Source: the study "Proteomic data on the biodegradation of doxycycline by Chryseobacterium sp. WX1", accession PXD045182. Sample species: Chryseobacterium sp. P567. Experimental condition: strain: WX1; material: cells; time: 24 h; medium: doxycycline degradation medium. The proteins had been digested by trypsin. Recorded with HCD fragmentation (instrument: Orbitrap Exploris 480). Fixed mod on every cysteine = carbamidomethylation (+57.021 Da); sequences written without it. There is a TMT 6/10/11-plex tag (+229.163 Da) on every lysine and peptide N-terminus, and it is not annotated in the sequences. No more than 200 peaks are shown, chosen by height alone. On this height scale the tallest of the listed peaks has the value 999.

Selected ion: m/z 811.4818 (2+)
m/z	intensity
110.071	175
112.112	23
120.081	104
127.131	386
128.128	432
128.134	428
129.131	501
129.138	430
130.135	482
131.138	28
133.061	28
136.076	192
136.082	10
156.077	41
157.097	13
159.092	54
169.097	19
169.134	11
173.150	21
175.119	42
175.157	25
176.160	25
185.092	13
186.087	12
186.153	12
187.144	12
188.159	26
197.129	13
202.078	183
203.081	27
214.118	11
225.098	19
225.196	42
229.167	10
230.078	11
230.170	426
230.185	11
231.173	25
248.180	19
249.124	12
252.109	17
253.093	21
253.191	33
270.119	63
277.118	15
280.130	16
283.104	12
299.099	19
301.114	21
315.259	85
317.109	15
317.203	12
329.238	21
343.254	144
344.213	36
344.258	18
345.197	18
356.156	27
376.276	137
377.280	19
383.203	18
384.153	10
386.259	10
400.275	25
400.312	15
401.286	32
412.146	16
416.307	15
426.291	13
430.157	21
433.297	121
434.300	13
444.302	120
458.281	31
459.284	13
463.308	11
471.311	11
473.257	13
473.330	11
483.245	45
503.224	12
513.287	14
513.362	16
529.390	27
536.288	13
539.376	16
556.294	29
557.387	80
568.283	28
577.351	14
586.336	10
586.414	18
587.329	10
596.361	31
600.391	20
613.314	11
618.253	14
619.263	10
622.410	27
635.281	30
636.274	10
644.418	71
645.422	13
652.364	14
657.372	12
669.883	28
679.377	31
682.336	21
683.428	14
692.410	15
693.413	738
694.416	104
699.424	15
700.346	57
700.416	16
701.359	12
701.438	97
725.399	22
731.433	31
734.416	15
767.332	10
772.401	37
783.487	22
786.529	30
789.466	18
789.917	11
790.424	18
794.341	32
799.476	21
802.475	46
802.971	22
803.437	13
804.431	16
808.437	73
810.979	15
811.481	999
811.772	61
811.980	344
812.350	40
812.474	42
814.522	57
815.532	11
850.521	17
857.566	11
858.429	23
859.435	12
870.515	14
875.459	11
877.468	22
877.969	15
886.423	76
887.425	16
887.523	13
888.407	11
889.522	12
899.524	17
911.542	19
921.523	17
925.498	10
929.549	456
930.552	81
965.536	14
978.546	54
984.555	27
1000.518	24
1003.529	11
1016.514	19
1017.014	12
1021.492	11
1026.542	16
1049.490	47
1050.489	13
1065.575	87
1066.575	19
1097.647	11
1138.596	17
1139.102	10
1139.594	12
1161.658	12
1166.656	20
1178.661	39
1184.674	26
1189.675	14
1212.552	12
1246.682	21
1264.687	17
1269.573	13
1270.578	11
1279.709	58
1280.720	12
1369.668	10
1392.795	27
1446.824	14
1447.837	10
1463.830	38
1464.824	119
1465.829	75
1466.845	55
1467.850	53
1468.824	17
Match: unassigned
Neutral mass: 1620.949 Da